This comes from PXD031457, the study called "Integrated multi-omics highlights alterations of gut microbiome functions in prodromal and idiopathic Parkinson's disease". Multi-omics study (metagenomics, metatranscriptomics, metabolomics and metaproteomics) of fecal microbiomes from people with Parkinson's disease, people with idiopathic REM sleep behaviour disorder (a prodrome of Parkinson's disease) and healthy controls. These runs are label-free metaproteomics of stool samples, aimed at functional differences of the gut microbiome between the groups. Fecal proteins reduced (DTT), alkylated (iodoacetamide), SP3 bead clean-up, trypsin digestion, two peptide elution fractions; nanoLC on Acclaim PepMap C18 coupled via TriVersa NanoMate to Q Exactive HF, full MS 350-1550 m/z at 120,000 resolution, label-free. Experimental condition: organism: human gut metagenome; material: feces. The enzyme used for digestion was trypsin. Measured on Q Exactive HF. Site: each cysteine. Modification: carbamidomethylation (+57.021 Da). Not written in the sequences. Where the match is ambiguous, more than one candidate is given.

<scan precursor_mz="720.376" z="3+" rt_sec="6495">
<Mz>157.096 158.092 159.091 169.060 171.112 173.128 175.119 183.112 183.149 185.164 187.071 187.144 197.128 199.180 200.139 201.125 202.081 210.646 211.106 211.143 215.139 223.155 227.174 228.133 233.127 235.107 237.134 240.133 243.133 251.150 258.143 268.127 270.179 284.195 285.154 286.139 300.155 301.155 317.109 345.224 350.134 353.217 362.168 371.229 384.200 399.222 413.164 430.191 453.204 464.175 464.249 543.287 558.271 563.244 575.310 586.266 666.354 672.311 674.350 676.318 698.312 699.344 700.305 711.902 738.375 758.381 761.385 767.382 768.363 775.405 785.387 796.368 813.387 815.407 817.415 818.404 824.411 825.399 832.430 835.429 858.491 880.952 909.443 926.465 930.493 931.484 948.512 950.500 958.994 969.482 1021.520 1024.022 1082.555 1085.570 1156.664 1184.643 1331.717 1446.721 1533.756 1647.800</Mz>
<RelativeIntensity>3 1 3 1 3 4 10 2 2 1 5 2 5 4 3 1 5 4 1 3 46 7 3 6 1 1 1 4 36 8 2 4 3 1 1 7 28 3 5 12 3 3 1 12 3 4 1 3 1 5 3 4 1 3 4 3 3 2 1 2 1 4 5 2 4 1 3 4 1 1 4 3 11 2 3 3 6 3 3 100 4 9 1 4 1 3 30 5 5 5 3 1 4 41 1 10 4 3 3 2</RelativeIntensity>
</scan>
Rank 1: LEGVLNSDFVHLPYTEGIR (confidence 99%)
Backbone bonds with an ion: 15 of 18
Peak assignments: {"175.119": "y1", "345.224": "y3", "575.310": "y5", "738.375": "y6", "835.429": "y7", "948.512": "y8", "1085.570": "y9", "543.287": "y9 2+", "1184.643": "y10", "1331.717": "y11", "666.354": "y11 2+", "1446.721": "y12", "1533.756": "y13", "767.382": "y13 2+", "1647.800": "y14", "824.411": "y14 2+", "880.952": "y15 2+", "930.493": "y16 2+", "958.994": "y17 2+", "243.133": "b2", "300.155": "b3", "399.222": "b4", "158.092": "y1-NH3", "817.415": "y7-H2O", "818.404": "y7-NH3", "931.484": "y8-NH3", "758.381": "y13-H2O 2+", "815.407": "y14-H2O 2+", "950.500": "y17-NH3 2+", "215.139": "a2", "371.229": "a4", "157.096": "GV internal", "169.060": "EG-H2O internal", "171.112": "GI internal", "183.149": "LP-CO internal", "187.071": "EG internal", "200.139": "LN-CO internal", "202.081": "NS internal", "211.143": "LP internal", "223.155": "HL-CO internal", "228.133": "LN internal", "237.134": "VH internal", "251.150": "HL internal", "268.127": "EGV-H2O internal", "270.179": "GVL internal", "286.139": "EGV internal", "317.109": "NSD internal", "350.134": "SDF internal", "362.168": "DFV internal", "384.200": "FVH internal", "430.191": "LNSD internal", "464.175": "NSDF internal"}